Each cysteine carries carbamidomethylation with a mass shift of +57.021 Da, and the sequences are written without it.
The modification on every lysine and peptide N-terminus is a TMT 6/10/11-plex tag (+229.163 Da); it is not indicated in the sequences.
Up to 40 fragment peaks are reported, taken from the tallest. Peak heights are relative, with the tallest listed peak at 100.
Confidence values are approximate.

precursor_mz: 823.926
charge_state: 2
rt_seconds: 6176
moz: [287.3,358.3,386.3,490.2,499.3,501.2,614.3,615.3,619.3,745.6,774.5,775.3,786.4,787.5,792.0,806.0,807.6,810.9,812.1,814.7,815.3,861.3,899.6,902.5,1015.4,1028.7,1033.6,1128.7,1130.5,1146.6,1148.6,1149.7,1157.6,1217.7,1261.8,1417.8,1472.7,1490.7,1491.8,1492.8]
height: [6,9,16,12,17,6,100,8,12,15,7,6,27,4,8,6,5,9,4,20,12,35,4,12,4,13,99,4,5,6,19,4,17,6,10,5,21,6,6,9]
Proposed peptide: GVLN[Deamidated]GDIEESIDR, secure
PTMs: deamidation on N4 | Molecular formula: C66[13C]4H116N17[15N]O27 | Calculated mass: 1645.8362 Da | Intensity explained: 78% | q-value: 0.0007 | Measured neutral mass: 1645.837 Da | Residues the ladder does not order: G5-D6, S10-D12
Ions assigned:
490.2  y4
619.3  y5
861.3  y7
1033.6  y9
1148.6  y10
1261.8  y11
287.3  b1
386.3  b2
499.3  b3
614.3  b4
786.4  b6
899.6  b7
1028.7  b8
1157.6  b9
1472.7  b12
1015.4  y9-H2O
1130.5  y10-H2O
358.3  a2
814.7  prec-H2O++
615.3  b4 isotope
787.5  b6 isotope
1149.7  y10 isotope

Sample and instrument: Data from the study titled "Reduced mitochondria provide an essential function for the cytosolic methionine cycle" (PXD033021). The biological material was derived from Paratrimastix pyriformis. Peptides were generated by digestion with trypsin. Recorded with CID fragmentation (instrument: Orbitrap Fusion). Low-resolution MS/MS; allow 0.5 m/z on fragment masses.